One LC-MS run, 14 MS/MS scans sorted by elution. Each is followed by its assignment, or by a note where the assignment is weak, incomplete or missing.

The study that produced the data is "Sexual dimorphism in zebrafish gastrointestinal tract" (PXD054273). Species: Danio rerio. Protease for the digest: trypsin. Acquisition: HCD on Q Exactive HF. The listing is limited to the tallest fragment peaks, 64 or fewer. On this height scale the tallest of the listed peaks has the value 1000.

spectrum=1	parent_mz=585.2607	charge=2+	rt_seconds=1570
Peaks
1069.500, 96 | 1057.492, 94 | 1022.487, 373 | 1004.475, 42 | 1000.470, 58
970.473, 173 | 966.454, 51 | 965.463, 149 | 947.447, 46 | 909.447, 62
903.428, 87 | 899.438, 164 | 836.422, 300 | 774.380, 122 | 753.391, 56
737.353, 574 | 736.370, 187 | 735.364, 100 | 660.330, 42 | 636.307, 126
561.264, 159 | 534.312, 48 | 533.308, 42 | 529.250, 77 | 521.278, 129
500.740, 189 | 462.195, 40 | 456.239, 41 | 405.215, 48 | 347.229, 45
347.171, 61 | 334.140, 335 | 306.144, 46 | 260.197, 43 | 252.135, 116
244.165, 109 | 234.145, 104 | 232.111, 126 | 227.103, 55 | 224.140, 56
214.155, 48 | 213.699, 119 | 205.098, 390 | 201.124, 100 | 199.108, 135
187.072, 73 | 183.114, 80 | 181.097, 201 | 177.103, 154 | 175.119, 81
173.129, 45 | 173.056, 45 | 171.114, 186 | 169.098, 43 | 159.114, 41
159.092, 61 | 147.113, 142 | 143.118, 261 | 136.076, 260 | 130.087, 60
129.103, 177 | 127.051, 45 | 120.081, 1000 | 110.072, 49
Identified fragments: imm F = 120.081 | y1-18 = 129.103 | y1-17 = 130.087 | imm Y = 136.076 | y1 = 147.113 | b2 = 173.056 | y2 = 244.165 | internal QAF = 347.171 | y6-17 = 736.370 | y6 = 753.391
Sequence: GDDEYQAFPK, 0.60; else something unlisted, 0.40

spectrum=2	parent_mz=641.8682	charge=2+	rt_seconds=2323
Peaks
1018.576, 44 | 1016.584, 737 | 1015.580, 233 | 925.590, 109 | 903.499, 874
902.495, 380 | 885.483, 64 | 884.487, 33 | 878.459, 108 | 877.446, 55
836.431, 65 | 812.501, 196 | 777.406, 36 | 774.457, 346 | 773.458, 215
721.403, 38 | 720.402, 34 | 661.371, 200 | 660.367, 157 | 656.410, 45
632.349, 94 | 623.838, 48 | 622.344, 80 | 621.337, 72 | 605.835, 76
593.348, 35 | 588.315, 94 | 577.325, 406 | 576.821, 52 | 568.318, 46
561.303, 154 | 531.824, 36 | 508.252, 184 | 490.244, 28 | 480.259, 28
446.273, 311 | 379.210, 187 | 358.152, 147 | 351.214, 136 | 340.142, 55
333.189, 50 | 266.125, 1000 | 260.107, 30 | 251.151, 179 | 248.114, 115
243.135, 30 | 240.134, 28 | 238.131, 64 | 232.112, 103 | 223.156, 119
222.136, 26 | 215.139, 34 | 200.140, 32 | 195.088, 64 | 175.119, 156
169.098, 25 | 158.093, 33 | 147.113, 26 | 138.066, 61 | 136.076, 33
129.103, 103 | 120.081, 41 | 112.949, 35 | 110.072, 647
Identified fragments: imm H = 110.072 | imm Y = 136.076 | y1-17 = 158.093 | y1 = 175.119 | b3-18 = 340.142 | b3 = 358.152 | y10(2+) = 531.824 | y6 = 656.410 | y8 = 812.501 | b9-18 = 878.459 | y9 = 925.590
Sequence: GYHLGVTPAVIR, 0.70; else something unlisted, 0.30

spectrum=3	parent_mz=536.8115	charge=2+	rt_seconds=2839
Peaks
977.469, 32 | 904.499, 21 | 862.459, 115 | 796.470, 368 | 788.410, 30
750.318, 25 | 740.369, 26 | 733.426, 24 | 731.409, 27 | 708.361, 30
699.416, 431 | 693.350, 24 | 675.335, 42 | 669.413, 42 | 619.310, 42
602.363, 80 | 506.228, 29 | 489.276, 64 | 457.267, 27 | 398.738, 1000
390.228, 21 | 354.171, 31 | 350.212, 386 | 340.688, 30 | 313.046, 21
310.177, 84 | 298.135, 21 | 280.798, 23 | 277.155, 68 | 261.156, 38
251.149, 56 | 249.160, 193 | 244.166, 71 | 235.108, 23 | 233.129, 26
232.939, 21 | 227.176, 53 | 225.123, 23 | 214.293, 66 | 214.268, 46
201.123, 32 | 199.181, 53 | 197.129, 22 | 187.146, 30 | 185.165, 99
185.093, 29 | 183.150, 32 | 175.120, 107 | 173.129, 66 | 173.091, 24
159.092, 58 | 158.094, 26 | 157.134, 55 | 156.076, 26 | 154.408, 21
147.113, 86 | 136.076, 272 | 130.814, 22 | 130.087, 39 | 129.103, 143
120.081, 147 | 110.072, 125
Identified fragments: imm Y = 136.076 | y1-17 = 158.094 | internal LS-28 = 173.129 | y1 = 175.120 | internal LS = 201.123 | a2 = 249.160 | b2 = 277.155 | y6(2+) = 350.212 | y7-17(2+) = 390.228 | y7(2+) = 398.738 | y4 = 489.276 | y5 = 602.363 | y6 = 699.416 | y7 = 796.470
Sequence: LYPPLSNIR, 0.99
Mods: none | Cleavages seen: 5 of 8 | Source protein: NAD-dependent malic enzyme, mitochondrial isoform X1 (me2, A0AC58JIG3) | Residues: 511-519

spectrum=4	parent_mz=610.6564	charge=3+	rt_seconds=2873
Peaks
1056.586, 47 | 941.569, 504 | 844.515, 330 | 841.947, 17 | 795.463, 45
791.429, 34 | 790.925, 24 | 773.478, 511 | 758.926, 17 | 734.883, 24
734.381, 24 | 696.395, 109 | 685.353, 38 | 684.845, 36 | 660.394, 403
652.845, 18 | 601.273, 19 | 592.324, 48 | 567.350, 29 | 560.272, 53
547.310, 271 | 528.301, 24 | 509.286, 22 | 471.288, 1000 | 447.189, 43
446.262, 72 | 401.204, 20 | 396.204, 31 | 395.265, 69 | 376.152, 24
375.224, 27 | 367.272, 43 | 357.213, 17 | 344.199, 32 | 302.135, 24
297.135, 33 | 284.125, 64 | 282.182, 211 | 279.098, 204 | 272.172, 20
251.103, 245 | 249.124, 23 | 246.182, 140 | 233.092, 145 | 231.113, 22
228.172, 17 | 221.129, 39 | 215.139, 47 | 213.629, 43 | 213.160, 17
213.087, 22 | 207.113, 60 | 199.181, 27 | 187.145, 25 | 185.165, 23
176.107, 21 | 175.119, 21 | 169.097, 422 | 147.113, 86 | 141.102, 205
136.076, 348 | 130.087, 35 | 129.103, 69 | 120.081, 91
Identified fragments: imm F = 120.081 | y1 = 175.119 | a2 = 221.129 | b2-18 = 231.113 | b2 = 249.124 | b3-18 = 344.199 | y11-64(2+) = 652.845 | y11(2+) = 684.845 | y11(2+) isotope = 685.353 | y12(2+) = 734.381 | y12(2+) isotope = 734.883 | y13-64(2+) = 758.926 | y13(2+) = 790.925 | y13(2+) isotope = 791.429
Sequence: FTLVLFTHADKPHM[Oxidation]R selected as M+1, 0.25; else something unlisted, 0.75

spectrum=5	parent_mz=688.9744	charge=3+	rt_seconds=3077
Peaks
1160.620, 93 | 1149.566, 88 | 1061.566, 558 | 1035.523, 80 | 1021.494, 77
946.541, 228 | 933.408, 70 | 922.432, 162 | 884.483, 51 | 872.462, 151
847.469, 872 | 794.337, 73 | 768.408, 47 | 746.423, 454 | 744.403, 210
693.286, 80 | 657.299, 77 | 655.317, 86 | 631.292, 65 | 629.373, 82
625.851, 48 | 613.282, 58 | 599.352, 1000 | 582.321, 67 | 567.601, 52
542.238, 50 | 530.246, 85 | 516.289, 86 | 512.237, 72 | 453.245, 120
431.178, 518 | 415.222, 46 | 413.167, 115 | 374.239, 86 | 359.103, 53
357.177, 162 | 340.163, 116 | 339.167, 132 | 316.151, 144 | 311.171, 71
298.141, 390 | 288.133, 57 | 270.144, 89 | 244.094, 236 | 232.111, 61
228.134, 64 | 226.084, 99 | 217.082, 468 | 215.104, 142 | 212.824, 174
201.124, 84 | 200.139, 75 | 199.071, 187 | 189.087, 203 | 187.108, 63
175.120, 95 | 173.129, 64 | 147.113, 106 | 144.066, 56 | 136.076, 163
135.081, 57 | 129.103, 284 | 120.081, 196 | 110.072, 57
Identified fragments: imm Y = 136.076 | y1 = 175.120 | b3 = 359.103 | y4 = 516.289 | y5 = 629.373 | y10-17(2+) = 631.292 | y6 = 744.403 | y7 = 872.462 | y8 = 1035.523 | y9 = 1149.566
Sequence: C[Carbamidomethyl]N[Ammonia-loss]TGSGNIENYQDINQVR, 0.25; else C[Carbamidomethyl]NTGSGN[Ammonia-loss]IENYQDINQVR, 0.10; else something unlisted, 0.65
Too few site-determining ions to place the modification firmly.

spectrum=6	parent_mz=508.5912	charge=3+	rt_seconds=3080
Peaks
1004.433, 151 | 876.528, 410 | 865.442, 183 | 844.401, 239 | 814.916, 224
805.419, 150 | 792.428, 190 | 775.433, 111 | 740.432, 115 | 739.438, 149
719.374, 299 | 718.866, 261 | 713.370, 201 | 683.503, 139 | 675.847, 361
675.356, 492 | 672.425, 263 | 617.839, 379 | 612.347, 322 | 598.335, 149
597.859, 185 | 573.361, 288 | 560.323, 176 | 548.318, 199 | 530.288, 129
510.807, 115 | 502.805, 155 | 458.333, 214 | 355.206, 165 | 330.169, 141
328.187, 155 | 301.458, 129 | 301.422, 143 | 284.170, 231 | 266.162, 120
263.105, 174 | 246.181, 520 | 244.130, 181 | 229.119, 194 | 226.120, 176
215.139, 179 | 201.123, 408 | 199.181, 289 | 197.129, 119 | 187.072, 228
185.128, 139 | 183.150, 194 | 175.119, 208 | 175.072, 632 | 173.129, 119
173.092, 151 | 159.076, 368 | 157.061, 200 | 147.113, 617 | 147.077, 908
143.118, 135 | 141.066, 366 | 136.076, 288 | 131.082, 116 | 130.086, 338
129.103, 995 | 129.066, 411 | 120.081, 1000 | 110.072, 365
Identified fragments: imm F = 120.081 | y1-18 = 129.103 | y1-17 = 130.086 | a2 = 147.077 | y1 = 147.113 | b2-18 = 157.061 | y3(2+) = 173.129 | b2 = 175.072 | internal DL-28 = 201.123 | internal DL = 229.119 | internal DK = 244.130 | y2 = 246.181 | internal VDL = 328.187 | y4 = 458.333 | y9(2+) = 502.805 | y10(2+) = 560.323 | y5 = 573.361 | y11(2+) = 617.839 | y6 = 672.425 | y12(2+) = 675.356 | y13(2+) = 718.866 | y13(2+) isotope = 719.374 | y8 = 876.528
Sequence: SSDDDKGFVDLVVK, 0.99
Mods: none | Cleavages seen: 12 of 13

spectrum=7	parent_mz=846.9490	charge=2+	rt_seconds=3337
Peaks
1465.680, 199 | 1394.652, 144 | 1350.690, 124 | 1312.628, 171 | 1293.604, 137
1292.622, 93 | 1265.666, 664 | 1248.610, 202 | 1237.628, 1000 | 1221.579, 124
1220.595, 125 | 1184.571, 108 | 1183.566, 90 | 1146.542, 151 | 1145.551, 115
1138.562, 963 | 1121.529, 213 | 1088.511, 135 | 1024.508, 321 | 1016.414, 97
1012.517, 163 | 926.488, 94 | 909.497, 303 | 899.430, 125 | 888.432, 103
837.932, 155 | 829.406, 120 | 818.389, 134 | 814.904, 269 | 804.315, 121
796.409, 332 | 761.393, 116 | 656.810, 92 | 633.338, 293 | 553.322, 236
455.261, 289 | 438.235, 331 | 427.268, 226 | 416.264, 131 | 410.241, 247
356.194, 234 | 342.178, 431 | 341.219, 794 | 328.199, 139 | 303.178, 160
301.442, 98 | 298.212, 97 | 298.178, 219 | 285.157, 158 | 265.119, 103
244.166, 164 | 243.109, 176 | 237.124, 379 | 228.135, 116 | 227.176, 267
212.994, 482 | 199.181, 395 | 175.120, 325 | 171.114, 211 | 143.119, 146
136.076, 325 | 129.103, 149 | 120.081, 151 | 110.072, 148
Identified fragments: imm H = 110.072 | a2 = 143.119 | b2 = 171.114 | y1 = 175.120 | b3 = 228.135 | internal AGN = 243.109 | internal GNI = 285.157 | y2 = 303.178 | b4 = 342.178 | internal AGNI = 356.194 | y3 = 416.264 | a5 = 427.268 | b5-17 = 438.235 | b5 = 455.261 | y4 = 553.322 | y13(2+) = 761.393 | y6 = 796.409 | precursor-17(2+) = 837.932 | y7 = 909.497 | y8 = 1024.508 | y9-17 = 1121.529 | y9 = 1138.562 | y10-17 = 1220.595 | y10 = 1237.628
Sequence: VAGNIVNDINEHLQR selected as M+1, 0.99
Mods: none | Cleavages seen: 12 of 14 | Source protein: Si:ch211-288g17.4 (si:ch211-288g17.4, F6NMD4) | Residues: 185-199

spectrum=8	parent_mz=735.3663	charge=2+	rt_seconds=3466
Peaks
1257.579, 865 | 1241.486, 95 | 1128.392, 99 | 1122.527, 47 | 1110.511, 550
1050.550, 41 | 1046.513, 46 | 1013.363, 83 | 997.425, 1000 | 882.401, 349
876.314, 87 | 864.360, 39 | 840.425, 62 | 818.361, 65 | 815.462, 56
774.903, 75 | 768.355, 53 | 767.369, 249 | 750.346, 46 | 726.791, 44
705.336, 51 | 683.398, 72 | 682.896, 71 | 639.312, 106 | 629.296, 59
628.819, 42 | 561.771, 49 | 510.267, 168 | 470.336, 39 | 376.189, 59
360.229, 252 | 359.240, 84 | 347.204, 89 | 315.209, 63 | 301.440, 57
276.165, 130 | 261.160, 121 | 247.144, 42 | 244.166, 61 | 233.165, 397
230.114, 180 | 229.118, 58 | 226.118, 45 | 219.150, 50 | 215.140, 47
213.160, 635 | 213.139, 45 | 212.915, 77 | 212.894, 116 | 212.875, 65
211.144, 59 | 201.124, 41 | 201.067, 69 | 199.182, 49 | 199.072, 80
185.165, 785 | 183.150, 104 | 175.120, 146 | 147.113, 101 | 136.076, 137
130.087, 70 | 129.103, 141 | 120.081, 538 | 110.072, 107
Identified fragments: imm F = 120.081 | imm Y = 136.076 | y1 = 175.120 | a2 = 185.165 | internal LD-28 = 201.124 | b2 = 213.160 | internal VF-28 = 219.150 | internal LD = 229.118 | internal FL-28 = 233.165 | internal VF = 247.144 | internal FL = 261.160 | y2 = 276.165 | y3 = 347.204 | b3 = 360.229 | internal FLD = 376.189 | y4 = 510.267 | y10(2+) = 629.296 | y5 = 639.312 | y6-17 = 750.346 | y6 = 767.369 | y7 = 882.401 | y8 = 997.425 | y9 = 1110.511 | y10 = 1257.579
Sequence: LVFLDDQEYATR, 0.99
Mods: none | Cleavages seen: 10 of 11 | Source protein: Collagen alpha-6(VI) chain isoform X1 (LOC100535278, A0AC58H351) | Residues: 2522-2533

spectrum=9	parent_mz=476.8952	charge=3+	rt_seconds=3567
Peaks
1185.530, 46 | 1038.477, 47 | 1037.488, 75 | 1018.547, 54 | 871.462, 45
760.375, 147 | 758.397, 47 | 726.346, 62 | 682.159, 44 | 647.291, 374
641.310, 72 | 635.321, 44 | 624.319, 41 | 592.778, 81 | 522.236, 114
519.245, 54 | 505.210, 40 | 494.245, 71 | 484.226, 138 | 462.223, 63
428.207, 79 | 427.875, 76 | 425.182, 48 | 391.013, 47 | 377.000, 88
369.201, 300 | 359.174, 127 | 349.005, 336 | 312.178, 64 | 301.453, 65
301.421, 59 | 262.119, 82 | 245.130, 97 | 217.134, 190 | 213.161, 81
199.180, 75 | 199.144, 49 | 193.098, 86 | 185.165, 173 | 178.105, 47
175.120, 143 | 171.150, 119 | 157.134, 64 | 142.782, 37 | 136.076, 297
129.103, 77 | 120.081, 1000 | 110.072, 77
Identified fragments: imm H = 110.072 | imm F = 120.081 | imm Y = 136.076 | y1 = 175.120 | a2 = 217.134 | b2 = 245.130 | internal FN = 262.119 | internal PFN = 359.174 | y2 = 369.201 | internal FNY = 425.182 | y9(3+) = 427.875 | y9(3+) isotope = 428.207 | y6(2+) = 462.223 | y3 = 484.226 | y7(2+) = 519.245 | internal PFNY = 522.236 | y8(2+) = 592.778 | internal PFNYI = 635.321 | y9(2+) = 641.310 | y4 = 647.291 | y5 = 760.375 | y7 = 1037.488
Sequence: FPFNYIYDH[Carbamidomethyl]R, 0.65; else FPFNYIYD[Carbamidomethyl]HR, 0.05; else something unlisted, 0.30
Too few site-determining ions to place the modification firmly.

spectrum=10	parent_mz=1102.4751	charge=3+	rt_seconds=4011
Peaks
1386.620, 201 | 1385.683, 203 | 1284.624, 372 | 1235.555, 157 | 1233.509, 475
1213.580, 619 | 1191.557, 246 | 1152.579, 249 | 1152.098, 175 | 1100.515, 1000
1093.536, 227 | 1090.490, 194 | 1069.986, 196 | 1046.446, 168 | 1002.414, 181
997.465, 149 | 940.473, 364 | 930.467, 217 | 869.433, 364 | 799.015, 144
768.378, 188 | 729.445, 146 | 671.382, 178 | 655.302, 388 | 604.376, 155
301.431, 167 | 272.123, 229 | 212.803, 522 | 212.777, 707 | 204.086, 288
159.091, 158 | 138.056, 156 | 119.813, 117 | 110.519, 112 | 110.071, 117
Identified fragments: y5 = 655.302 | y6 = 768.378 | y7 = 869.433 | y8 = 940.473 | y9 = 1100.515 | y10 = 1213.580 | b10 = 1233.509 | y21(2+) = 1235.555 | y11 = 1284.624 | y12 = 1385.683
Sequence: AC[Carbamidomethyl]TNDLC[Carbamidomethyl]NRQPEDEDTTALC[Carbamidomethyl]ATLTEYSR selected as M+1, 0.85; else something unlisted, 0.15
Mods: carbamidomethylation on C2, carbamidomethylation on C7 and carbamidomethylation on C20 | Cleavages seen: 10 of 27 | Source protein: Mucin-5B (muc2.1, A0AC58IXE6) | Residues: 249-276

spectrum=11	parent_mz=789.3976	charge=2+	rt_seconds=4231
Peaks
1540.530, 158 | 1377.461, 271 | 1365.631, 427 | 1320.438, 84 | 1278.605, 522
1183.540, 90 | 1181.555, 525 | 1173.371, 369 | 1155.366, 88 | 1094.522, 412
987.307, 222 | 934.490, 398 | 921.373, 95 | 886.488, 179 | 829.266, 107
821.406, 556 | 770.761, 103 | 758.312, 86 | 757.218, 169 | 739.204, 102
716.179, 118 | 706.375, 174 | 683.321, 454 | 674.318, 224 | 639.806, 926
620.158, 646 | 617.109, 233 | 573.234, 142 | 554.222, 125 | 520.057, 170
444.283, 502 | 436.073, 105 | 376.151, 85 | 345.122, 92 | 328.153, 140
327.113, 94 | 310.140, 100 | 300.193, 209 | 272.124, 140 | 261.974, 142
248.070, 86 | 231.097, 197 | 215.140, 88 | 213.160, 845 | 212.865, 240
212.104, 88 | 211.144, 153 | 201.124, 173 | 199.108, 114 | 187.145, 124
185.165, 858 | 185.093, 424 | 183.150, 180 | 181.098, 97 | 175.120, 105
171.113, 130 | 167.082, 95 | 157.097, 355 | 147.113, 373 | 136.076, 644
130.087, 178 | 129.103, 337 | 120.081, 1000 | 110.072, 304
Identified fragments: imm F = 120.081 | y1-18 = 129.103 | y1-17 = 130.087 | y1 = 147.113 | internal SP-28 = 157.097 | internal SP-18 = 167.082 | internal SP = 185.093 | a2 = 185.165 | internal LS = 201.124 | b2 = 213.160 | internal SC[Carbamidomethyl] = 248.070 | internal SPS = 272.124 | b3 = 300.193 | internal PSC[Carbamidomethyl]-18 = 327.113 | internal PSC[Carbamidomethyl] = 345.122 | y4 = 444.283 | internal PSC[Carbamidomethyl]LD = 573.234 | y11(2+) = 639.806 | y12-18(2+) = 674.318 | y12(2+) = 683.321 | y6 = 706.375 | y7 = 821.406 | y8 = 934.490 | y9 = 1094.522 | y10 = 1181.555 | y11 = 1278.605 | y12 = 1365.631
Sequence: VLSPSC[Carbamidomethyl]LDS[Formyl]FPSLK, 0.85; else something unlisted, 0.15
Mods: carbamidomethylation on C6 and formylation on S9 | Cleavages seen: 9 of 13

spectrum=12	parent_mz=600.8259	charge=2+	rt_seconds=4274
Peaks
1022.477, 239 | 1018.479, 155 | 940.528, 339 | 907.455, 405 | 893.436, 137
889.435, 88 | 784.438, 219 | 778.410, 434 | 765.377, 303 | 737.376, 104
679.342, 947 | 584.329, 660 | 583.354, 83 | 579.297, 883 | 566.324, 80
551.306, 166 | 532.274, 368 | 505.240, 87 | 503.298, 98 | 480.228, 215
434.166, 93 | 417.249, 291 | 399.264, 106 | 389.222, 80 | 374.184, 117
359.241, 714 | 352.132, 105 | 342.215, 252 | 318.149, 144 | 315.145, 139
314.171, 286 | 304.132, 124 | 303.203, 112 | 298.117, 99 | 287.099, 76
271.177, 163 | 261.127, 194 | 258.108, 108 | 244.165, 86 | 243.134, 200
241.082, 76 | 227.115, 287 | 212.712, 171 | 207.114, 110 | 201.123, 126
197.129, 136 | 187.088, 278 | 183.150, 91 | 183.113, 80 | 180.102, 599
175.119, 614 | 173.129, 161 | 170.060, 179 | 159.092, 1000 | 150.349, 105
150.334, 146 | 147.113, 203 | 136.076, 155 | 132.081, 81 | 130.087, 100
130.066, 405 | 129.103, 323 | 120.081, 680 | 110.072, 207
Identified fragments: imm H = 110.072 | imm F = 120.081 | b2-64 = 197.129 | y2 = 227.115 | b2 = 261.127 | b3 = 318.149 | y3 = 374.184 | y7 = 784.438 | y9 = 940.528
Sequence: IM[Oxidation]GVSLPLFHA, 0.85; else something unlisted, 0.15
Mods: oxidation on M2 | Cleavages seen: 5 of 10 | Source protein: Acyltransferase (mogat2, F1R0E7) | Residues: 287-297

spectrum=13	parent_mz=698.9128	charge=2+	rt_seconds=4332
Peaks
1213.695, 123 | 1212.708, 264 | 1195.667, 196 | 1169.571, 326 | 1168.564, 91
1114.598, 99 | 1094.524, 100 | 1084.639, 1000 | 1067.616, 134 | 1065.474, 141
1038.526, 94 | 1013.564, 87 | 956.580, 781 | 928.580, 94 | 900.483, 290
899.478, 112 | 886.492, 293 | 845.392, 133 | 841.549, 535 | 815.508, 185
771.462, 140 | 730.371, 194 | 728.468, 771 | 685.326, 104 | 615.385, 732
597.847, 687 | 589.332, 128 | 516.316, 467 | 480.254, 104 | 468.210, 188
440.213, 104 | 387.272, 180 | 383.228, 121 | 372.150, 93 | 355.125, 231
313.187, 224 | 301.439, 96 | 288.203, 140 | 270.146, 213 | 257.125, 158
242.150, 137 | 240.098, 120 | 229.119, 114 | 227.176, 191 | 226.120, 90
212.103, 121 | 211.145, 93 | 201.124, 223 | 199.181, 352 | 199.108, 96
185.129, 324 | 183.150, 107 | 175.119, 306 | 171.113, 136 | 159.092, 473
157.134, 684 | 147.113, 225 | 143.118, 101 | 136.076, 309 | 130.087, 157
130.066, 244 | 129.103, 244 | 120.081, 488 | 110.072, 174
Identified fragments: a2 = 157.134 | y1 = 175.119 | b2 = 185.129 | internal LL-28 = 199.181 | internal DL-28 = 201.124 | internal LL = 227.176 | internal DL = 229.119 | internal LQ = 242.150 | internal QQ = 257.125 | y2 = 288.203 | b3 = 313.187 | internal QQD = 372.150 | y3 = 387.272 | y4 = 516.316 | y10-18(2+) = 597.847 | y5 = 615.385 | y6 = 728.468 | y7 = 841.549 | y8 = 956.580 | y9-17 = 1067.616 | y9 = 1084.639 | y10-17 = 1195.667 | y10 = 1212.708
Sequence: ALQQDLLVEVLR, 0.99
Mods: none | Cleavages seen: 10 of 11 | Source protein: HEAT repeat-containing protein 1 (heatr1, Q7SY48) | Residues: 1545-1556

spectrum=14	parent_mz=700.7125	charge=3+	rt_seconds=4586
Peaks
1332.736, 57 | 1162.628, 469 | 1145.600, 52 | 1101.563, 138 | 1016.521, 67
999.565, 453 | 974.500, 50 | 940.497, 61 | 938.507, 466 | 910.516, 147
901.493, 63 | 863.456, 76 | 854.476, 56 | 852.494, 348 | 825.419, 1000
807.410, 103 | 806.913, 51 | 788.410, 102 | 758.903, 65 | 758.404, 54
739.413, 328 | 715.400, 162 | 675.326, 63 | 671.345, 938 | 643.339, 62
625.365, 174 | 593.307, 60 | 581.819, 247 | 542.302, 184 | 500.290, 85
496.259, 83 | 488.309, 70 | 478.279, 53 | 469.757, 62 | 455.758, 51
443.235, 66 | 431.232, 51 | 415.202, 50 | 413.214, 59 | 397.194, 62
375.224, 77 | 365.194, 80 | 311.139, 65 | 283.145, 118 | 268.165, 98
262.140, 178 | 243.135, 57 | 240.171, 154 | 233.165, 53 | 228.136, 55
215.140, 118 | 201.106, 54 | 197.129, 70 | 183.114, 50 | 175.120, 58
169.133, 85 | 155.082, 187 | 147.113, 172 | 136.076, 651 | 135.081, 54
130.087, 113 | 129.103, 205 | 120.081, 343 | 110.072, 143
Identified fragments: imm H = 110.072 | imm F = 120.081 | y1-18 = 129.103 | y1-17 = 130.087 | imm Y = 136.076 | y1 = 147.113 | internal PG = 155.082 | b2-64 = 183.114 | internal LT-18 = 197.129 | internal LT = 215.140 | internal IN = 228.136 | y2 = 262.140 | internal PGI = 268.165 | internal YF-28 = 283.145 | internal YF = 311.139 | internal INH = 365.194 | y3 = 375.224 | internal PGIY = 431.232 | b4-18 = 443.235 | internal INHL = 478.279 | y4 = 488.309 | y8(2+) = 500.290 | b5-18 = 542.302 | y9(2+) = 581.819 | y5 = 625.365 | b6 = 671.345 | y12(2+) = 715.400 | y6 = 739.413 | b14(2+) = 806.913 | b8-18 = 807.410 | b8 = 825.419 | y7 = 852.494 | b15(2+) = 863.456 | b9 = 938.507 | y8 = 999.565 | b10 = 1101.563 | y9-17 = 1145.600 | y9 = 1162.628 | y11 = 1332.736
Sequence: M[Oxidation]VLTVE[Dehydrated]PGIYFINHLLDK, 0.45; else M[Oxidation]VLT[Dehydrated]VEPGIYFINHLLDK, 0.40; else something unlisted, 0.15
Too few site-determining ions to place the modification firmly.
Source protein: Xaa-Pro dipeptidase (pepd, Q7SXT5) | Residues: 408-425